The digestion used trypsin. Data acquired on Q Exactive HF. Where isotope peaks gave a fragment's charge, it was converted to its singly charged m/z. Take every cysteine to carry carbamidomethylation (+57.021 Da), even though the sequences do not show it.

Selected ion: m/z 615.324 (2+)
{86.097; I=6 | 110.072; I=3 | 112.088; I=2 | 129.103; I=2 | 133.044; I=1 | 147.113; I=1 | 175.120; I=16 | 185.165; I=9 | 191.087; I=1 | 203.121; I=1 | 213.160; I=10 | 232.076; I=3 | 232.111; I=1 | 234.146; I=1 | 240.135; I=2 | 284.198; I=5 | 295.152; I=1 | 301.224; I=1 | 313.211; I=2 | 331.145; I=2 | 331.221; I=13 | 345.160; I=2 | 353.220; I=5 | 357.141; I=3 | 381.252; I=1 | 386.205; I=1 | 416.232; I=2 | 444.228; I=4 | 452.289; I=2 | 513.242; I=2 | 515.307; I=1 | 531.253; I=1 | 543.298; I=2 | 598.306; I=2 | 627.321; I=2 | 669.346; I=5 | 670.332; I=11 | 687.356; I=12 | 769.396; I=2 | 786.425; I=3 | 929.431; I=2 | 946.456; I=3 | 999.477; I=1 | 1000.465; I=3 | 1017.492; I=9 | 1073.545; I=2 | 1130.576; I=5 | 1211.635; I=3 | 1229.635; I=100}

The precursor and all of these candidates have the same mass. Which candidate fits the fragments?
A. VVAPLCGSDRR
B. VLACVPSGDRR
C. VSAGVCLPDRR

Option B: VLACVPSGDRR. Matched b and y ions: 3 for A, 11 for B and 5 for C.

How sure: 99%
Ion assignments: 86.097 immonium L/I | 112.088 immonium R-NH3 | 133.044 immonium C(cam) | 175.120 y1 | 185.165 a2 | 213.160 b2 | 232.076 internal-AC | 284.198 b3 | 313.211 y2-H2O | 331.145 internal-ACV | 331.221 y2 | 345.160 internal-LAC | 357.141 internal-PSGD | 416.232 a4 | 444.228 b4 | 513.242 internal-PSGDR | 515.307 a5 | 543.298 b5 | 669.346 y6-H2O | 670.332 y6-NH3 | 687.356 y6 | 769.396 y7-NH3 | 786.425 y7 | 929.431 y8-NH3 | 946.456 y8 | 999.477 y9-H2O | 1000.465 y9-NH3 | 1017.492 y9 | 1130.576 y10